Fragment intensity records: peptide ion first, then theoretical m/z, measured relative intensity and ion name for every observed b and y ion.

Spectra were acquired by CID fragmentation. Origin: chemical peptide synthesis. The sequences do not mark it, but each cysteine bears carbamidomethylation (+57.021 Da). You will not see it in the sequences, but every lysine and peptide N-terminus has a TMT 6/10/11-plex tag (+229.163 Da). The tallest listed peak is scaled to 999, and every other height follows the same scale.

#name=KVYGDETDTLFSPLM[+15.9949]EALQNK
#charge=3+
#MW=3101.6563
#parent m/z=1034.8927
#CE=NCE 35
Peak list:
- 343.752(10) [b2++]
- 376.276(120) [y1]
- 453.794(10) [b4++]
- 490.319(300) [y2]
- 511.308(320) [b5++]
- 539.792(50) [y7++]
- 575.829(40) [b6++]
- 587.428(40) [b1]
- 618.377(350) [y3]
- 626.353(30) [b7++]
- 644.860(300) [y9++]
- 683.866(420) [b8++]
- 686.497(40) [b2]
- 688.376(330) [y10++]
- 731.461(320) [y4]
- 734.390(470) [b9++]
- 761.910(60) [y11++]
- 790.932(999) [b10++]
- 802.498(250) [y5]
- 818.453(30) [y12++]
- 849.560(20) [b3]
- 864.466(729) [b11++]
- 868.976(10) [y13++]
- 906.581(20) [b4]
- 907.982(759) [b12++]
- 926.490(10) [y14++]
- 931.541(240) [y6]
- 956.509(40) [b13++]
- 977.014(10) [y15++]
- 1013.051(400) [b14++]
- 1021.608(40) [b5]
- 1078.576(130) [y7]
- 1086.569(100) [b15++]
- 1127.559(20) [y18++]
- 1150.651(180) [b6]
- 1151.090(200) [b16++]
- 1186.608(350) [b17++]
- 1191.661(50) [y8]
- 1209.091(20) [y19++]
- 1243.151(390) [b18++]
- 1251.698(70) [b7]
- 1288.713(739) [y9]
- 1307.180(420) [b19++]
- 1364.201(220) [b20++]
- 1366.725(100) [b8]
- 1375.745(509) [y10]
- 1467.773(70) [b9]
- 1522.814(210) [y11]
- 1580.857(150) [b10]
- 1635.898(20) [y12]
- 1727.926(240) [b11]
- 1736.945(30) [y13]
- 1814.958(180) [b12]

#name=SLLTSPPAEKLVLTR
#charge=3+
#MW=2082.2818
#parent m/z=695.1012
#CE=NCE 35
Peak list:
- 276.167(13) [y2]
- 317.202(160) [b1]
- 389.251(67) [y3]
- 430.286(266) [b2]
- 479.834(333) [y6++]
- 488.319(67) [y4]
- 543.370(360) [b3]
- 544.355(146) [y7++]
- 579.874(27) [y8++]
- 601.403(93) [y5]
- 628.400(146) [y9++]
- 644.418(280) [b4]
- 676.927(999) [y10++]
- 720.443(360) [y11++]
- 731.450(413) [b5]
- 741.950(146) [b10++]
- 770.967(573) [y12++]
- 798.492(266) [b11++]
- 827.509(466) [y13++]
- 828.503(67) [b6]
- 848.026(253) [b12++]
- 884.051(346) [y14++]
- 904.568(160) [b13++]
- 955.092(426) [b14++]
- 958.661(53) [y6]
- 996.593(27) [b8]
- 1087.704(27) [y7]
- 1125.635(67) [b9]
- 1158.741(27) [y8]
- 1255.794(80) [y9]
- 1352.846(120) [y10]
- 1439.878(40) [y11]
- 1540.926(27) [y12]

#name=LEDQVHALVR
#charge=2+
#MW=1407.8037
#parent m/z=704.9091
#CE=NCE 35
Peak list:
- 274.187(20) [y2]
- 343.254(110) [b1]
- 347.722(20) [y6++]
- 387.271(30) [y3]
- 458.309(80) [y4]
- 472.297(190) [b2]
- 476.258(440) [b6++]
- 511.777(589) [b7++]
- 568.319(300) [b8++]
- 587.324(999) [b3]
- 595.367(190) [y5]
- 617.853(190) [b9++]
- 694.436(60) [y6]
- 715.382(140) [b4]
- 814.451(360) [b5]
- 822.494(929) [y7]
- 937.521(240) [y8]
- 951.510(130) [b6]
- 1022.547(120) [b7]
- 1066.564(220) [y9]
- 1135.631(100) [b8]
- 1234.699(180) [b9]